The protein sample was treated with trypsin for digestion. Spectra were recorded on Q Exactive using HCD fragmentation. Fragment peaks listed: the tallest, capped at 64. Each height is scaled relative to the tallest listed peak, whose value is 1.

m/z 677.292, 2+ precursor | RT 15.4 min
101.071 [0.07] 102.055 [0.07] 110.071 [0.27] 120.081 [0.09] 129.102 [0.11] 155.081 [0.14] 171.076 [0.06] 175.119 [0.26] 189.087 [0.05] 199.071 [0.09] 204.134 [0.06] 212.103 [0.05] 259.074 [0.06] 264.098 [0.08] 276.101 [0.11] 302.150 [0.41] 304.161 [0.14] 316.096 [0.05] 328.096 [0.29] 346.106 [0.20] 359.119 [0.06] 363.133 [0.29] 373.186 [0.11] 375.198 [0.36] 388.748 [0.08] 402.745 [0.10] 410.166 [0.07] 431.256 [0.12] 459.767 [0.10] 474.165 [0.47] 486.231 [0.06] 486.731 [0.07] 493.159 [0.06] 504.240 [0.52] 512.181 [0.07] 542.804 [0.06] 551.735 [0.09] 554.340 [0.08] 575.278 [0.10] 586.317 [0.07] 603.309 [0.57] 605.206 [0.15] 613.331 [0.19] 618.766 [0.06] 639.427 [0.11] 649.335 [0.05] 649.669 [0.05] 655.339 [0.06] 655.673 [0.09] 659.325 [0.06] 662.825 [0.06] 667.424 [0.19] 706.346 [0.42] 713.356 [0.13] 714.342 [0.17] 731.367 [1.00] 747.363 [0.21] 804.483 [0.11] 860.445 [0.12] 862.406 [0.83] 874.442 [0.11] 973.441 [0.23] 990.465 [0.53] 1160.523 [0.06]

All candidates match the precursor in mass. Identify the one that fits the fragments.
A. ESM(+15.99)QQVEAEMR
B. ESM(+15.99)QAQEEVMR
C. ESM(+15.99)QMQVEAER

C, ESM(+15.99)QMQVEAER.

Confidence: very high
Peak annotations: 175.119 = y1, 304.161 = y2, 375.198 = y3, 504.240 = y4, 603.309 = y5, 731.367 = y6, 862.406 = y7, 990.465 = y8, 486.231 = y4-H2O, 713.356 = y6-H2O, 714.342 = y6-NH3, 973.441 = y8-NH3, 486.731 = y8-H2O(2+), 199.071 = b2-H2O, 346.106 = b3-H2O, 474.165 = b4-H2O, 605.206 = b5-H2O, 102.055 = a1, 189.087 = a2, 276.101 = internal M(+15.99)Q, 363.133 = internal SM(+15.99)Q, 101.071 = Imm-Q